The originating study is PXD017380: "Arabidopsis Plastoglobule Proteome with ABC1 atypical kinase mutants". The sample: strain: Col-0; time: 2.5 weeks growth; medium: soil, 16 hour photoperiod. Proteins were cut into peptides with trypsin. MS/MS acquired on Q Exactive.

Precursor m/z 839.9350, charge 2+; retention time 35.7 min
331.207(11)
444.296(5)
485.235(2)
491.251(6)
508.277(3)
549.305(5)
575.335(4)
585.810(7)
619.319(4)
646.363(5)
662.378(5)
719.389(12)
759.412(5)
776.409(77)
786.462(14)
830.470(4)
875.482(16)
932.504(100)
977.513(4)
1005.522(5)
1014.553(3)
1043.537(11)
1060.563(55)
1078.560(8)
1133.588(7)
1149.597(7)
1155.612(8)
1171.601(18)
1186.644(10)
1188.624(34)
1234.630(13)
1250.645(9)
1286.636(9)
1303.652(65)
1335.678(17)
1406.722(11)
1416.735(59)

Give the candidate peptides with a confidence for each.
YVLDQQGVGGSMIGVR (prob. 0.99)

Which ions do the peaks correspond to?
331.207 y3, 444.296 y4, 485.235 LDQQ internal, 491.251 b4, 575.335 y5, 585.810 y12-H2O^2, 619.319 b5, 662.378 y6, 719.389 y7, 776.409 y8, 875.482 y9, 932.504 y10, 1043.537 y11-NH3, 1060.563 y11, 1171.601 y12-NH3, 1188.624 y12, 1286.636 y13-NH3, 1303.652 y13, 1416.735 y14

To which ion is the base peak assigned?
The ion y10 accounts for m/z 932.504: the last 10 residues (GVGGSMIGVR), charge 1+.

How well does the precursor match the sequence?
The calculated m/z is 839.9327, so the error is +2.7 ppm.

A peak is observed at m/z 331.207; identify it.
The ion y3 accounts for m/z 331.207: the last 3 residues (GVR), charge 1+.

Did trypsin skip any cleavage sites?
No missed cleavages.